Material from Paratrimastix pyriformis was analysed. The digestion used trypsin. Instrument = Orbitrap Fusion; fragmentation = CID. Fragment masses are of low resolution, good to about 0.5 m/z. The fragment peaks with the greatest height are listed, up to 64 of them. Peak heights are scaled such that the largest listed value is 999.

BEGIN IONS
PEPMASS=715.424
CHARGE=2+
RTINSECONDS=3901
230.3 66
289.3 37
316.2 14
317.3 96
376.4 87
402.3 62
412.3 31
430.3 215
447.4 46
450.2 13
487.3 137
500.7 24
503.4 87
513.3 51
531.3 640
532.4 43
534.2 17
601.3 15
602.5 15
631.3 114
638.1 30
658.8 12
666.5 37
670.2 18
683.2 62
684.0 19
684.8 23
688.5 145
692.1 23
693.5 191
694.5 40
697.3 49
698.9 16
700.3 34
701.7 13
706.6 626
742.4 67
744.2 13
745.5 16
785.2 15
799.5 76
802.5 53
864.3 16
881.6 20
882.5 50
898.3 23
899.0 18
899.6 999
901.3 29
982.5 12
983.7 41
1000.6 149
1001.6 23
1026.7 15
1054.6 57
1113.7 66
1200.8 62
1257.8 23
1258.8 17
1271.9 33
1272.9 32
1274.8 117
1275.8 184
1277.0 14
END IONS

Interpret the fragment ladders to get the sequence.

From precursor m/z 715.424 and charge 2+, the neutral mass comes to 1428.833 Da.

y-ion ladder, read starting at the C-terminus, from H2O plus a proton (19.018):
y1 376.4: +357.4 = K(+229.16)
y2 447.4: +71.0 = A
y4 631.3: +183.9 = a gap that may be A + L/I, or P + S (this step gives no order)
y5 688.5: +57.2 = G
y6 802.5: +114.0 = N
y7 899.6: +97.1 = P
y8 1000.6: +101.0 = T
y9 1113.7: +113.1 = L/I
Last y ion to MH+: 316.1 = S with the terminal +229.16

Reading the b ions from the N-terminus, with a proton (1.007) as the start:
b1 317.3: +316.3 = S with the terminal +229.16
b2 430.3: +113.0 = L/I
b3 531.3: +101.0 = T
b5 742.4: +211.1 = a gap that may be N + P (this step gives no order)
b6 799.5: +57.1 = G
b? 1054.6: +255.1 = a gap that may be R + V (this step gives no order)
Last b ion to whole peptide (MH+, less water): 357.2 = K(+229.16)

So far the sequence reads [+229.1629]-SLTPNG(183.9 Da)AK[+229.1629], with masses in place of the unread parts. Read L as L or I.

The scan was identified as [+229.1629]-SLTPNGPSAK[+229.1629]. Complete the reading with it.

The gap of 183.9 is PS, calculated 184.085.
Its calculated mass is 1428.834 Da, and the precursor gives 1428.833.

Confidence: confident
Identified fragments: 289.3 [a1], 317.3 [b1], 376.4 [y1], 402.3 [a2], 412.3 [b2-H2O], 430.3 [b2], 447.4 [y2], 503.4 [a3], 513.3 [b3-H2O], 531.3 [b3], 532.4 [b3 iso1], 631.3 [y4], 688.5 [y5], 706.6 [parent-H2O++], 742.4 [b5], 799.5 [b6], 802.5 [y6], 881.6 [y7-H2O], 882.5 [y7-NH3], 899.6 [y7], 1000.6 [y8], 1001.6 [y8 iso1], 1054.6 [b9], 1113.7 [y9]